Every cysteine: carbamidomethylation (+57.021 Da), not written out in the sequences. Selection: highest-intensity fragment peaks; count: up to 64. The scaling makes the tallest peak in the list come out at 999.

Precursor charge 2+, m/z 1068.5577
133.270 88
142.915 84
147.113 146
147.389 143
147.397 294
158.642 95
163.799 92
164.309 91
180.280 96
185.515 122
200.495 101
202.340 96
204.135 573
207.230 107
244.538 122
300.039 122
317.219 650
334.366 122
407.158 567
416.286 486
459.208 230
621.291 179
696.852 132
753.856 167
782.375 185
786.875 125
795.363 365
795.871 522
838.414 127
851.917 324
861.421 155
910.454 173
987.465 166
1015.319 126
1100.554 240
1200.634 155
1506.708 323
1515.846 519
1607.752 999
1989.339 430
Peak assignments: y1+ at 147.113, y2+ at 204.135, y3+ at 317.219, y4+ at 416.286, y14+ at 1515.846, b3+ at 407.158, b5+ at 621.291, b13+ at 1506.708, b13++ at 753.856, b14+ at 1607.752, b16++ at 910.454, b14-H2O++ at 795.363, b14-NH3++ at 795.871, b15-H2O++ at 851.917
Ranked matches:
* YDQLTPTHAHNIDTIVIGK, probability 0.90
Chemical formula: C95H150N26O30 | Theoretical neutral mass: 2135.1011 Da | Matched intensity: 61% | Backbone bonds with an ion: 8 of 18 | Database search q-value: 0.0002 | Protein: Uncharacterized protein LOC113495986 (LOC113507796, A0A7E5X040) | Neutral mass: 2135.101 Da | Residues whose order the peaks leave open: Y1-Q3, L4-T5, P6-D13

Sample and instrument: Species listed for the study: Spodoptera frugiperda and Trichoplusia ni. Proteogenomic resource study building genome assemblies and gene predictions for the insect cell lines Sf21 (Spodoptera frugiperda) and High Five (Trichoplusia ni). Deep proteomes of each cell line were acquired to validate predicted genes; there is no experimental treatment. Sample conditions: strain: High Five; material: cells; extract: tryptic peptides, high pH reversed-phase prefractionated; method: MaxQuant Andromeda peak list, HCD FTMS. Proteins were cut into peptides with trypsin. These are deconvoluted peaks, so an ion of higher charge, the precursor included, can appear at its 1+ m/z.